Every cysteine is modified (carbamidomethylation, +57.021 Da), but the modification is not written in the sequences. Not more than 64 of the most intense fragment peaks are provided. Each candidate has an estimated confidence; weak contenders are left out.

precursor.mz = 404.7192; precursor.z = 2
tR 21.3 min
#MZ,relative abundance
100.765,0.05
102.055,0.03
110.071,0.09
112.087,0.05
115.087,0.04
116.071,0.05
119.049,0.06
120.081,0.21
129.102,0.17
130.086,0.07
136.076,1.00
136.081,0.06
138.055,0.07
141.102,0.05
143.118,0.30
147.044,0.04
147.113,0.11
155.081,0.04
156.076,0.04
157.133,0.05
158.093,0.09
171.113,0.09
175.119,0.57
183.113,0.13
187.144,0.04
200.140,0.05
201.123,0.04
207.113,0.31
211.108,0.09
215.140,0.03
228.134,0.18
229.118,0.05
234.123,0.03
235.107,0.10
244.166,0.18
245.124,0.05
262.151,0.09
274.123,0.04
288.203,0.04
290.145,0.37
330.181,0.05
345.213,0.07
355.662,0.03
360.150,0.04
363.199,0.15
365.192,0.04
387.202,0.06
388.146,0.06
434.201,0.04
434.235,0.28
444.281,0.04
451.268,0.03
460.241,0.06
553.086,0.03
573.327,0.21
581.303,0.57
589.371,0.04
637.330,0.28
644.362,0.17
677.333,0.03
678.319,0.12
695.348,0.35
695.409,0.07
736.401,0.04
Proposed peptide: INFATSR - 0.99
Mods: none; Chemical formula: C35H57N11O11; Monoisotopic mass: 807.4239 Da; Mass error: -0.1 ppm; Intensity explained: 37%; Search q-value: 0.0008; From protein: Putative cystathionine beta-lyase (Rv2294, P9WQ83); Measured neutral mass: 807.424 Da; Order not fixed by the main ion series: none
Marked peaks:
y1 +R	175.119
y2 +S	262.151
y3 +T	363.199
y4 +A	434.235
y5 +F	581.303
y6 +N	695.348
b2 +IN	228.134
y1-NH3	158.093
y2-NH3	245.124
y6-H2O	677.333
y6-NH3	678.319
b2-NH3	211.108
a2	200.140
int NFAT	434.201
Imm-R-NH3	112.087
Imm-F	120.081

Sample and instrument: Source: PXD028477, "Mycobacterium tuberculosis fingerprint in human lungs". Species listed for the study: Homo sapiens and Mycobacterium tuberculosis H37Rv. The peptides come from proteins digested with trypsin. The instrument used was Q Exactive HF-X.